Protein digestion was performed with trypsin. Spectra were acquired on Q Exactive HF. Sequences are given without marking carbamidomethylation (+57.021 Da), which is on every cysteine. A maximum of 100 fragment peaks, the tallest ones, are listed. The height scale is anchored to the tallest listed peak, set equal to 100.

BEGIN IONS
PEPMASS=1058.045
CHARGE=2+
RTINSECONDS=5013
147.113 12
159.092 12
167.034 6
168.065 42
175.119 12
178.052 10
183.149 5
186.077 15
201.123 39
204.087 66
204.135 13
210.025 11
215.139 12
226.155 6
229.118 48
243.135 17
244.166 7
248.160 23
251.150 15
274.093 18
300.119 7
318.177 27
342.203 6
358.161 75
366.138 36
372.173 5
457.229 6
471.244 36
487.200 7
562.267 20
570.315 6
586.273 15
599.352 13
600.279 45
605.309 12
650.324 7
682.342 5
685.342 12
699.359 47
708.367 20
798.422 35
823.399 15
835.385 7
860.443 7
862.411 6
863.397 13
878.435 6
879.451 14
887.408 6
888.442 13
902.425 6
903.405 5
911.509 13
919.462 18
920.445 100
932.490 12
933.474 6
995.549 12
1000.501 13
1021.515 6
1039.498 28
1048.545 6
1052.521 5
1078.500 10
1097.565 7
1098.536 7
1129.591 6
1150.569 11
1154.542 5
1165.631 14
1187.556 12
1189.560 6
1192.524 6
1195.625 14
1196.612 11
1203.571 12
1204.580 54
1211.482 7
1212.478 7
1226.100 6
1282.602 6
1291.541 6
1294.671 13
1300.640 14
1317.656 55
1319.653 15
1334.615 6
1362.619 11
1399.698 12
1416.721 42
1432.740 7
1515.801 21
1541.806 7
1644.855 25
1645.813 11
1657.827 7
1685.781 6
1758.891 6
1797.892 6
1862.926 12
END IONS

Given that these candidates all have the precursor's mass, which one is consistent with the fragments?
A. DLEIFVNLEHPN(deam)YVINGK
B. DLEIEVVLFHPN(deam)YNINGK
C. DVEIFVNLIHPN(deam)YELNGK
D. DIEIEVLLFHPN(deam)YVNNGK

B. b and y ions matched: 9 for A, 21 for B, 5 for C and 13 for D.

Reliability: 95%
Identified fragments:
147.11: y1
201.12: a2
204.14: y2
215.14: LE-CO internal
229.12: b2
243.14: LE internal
318.18: y3
342.20: IEV internal
358.16: b3
372.17: EIE internal
471.24: b4
600.28: b5
699.36: b6
708.37: y6
798.42: b7
823.40: y7
879.45: y15²⁺
903.41: y8-NH3
911.51: b8
920.45: y8
1187.56: y10-NH3
1195.63: b10
1204.58: y10
1300.64: y11-NH3
1317.66: y11
1399.70: y12-NH3
1416.72: y12
1515.80: y13
1644.86: y14
1797.89: b15